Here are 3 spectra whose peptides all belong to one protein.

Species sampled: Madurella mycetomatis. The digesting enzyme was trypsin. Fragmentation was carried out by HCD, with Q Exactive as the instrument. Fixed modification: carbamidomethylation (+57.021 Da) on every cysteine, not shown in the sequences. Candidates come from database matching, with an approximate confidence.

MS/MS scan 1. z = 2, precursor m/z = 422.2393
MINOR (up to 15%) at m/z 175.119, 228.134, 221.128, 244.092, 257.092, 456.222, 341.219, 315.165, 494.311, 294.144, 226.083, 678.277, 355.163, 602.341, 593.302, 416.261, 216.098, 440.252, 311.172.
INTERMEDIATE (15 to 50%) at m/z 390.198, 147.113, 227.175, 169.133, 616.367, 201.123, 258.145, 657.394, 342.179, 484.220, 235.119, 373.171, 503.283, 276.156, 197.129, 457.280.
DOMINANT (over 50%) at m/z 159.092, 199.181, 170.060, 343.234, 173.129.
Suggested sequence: WSINPVK
P(correct): 0.99
Fragment matches: 147.113: y(1) | 159.092: Imm-W | 311.172: int. NPV | 315.165: int. SIN | 343.234: y(3) | 440.252: y(4)-NH3 | 457.280: y(4) | 484.220: b(4)-NH3 | 657.394: y(6)

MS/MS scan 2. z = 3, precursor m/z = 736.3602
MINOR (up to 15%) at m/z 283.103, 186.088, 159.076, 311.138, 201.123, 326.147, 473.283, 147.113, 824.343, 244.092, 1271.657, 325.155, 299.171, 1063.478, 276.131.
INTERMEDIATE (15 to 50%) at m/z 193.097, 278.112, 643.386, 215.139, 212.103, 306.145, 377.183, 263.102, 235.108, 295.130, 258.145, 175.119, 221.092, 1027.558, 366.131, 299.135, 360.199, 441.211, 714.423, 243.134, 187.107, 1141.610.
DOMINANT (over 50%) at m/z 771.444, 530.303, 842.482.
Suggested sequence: ASATGASYDIENGQAGALGLGQR
P(correct): 0.99
Fragment matches: 159.076: b(2) | 175.119: y(1) | 186.088: int. GQ | 212.103: b(3)-H2O | 215.139: int. IE-CO | 243.134: int. IE | 244.092: int. EN | 299.171: int. LGQ | 360.199: y(3) | 366.131: int. SYD | 441.211: b(6)-H2O | 473.283: y(4) | 530.303: y(5) | 643.386: y(6) | 714.423: y(7) | 771.444: y(8) | 824.343: b(9) | 842.482: y(9) | 1027.558: y(11) | 1141.610: y(12)

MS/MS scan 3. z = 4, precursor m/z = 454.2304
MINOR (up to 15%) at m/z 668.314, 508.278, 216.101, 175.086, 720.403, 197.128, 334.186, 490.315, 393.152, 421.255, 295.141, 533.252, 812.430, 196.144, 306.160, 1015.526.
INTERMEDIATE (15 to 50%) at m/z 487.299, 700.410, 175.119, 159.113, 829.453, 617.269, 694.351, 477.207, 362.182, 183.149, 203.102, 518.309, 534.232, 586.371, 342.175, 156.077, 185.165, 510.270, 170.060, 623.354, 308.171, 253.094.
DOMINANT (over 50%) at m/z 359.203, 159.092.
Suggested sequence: QLHDGTFWENVKPSR
P(correct): 0.99
Fragment matches: 159.092: Imm-W | 175.119: y(1) | 253.094: int. HD | 342.175: y(3)-NH3 | 359.203: y(3) | 362.182: b(3)-NH3 | 477.207: b(4)-NH3 | 487.299: y(4) | 533.252: b(5)-H2O | 534.232: b(5)-NH3 | 586.371: y(5) | 700.410: y(6) | 812.430: y(7)-NH3 | 829.453: y(7) | 1015.526: y(8)

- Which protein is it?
  Peptide transporter ptr2 (MMYC01_208102, A0A175VZL0).

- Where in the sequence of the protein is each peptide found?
  ASATGASYDIENGQAGALGLGQR (95-117), WSINPVK (315-321), QLHDGTFWENVKPSR (325-339).

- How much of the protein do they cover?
  covered=45; length=616 residues; coverage=7%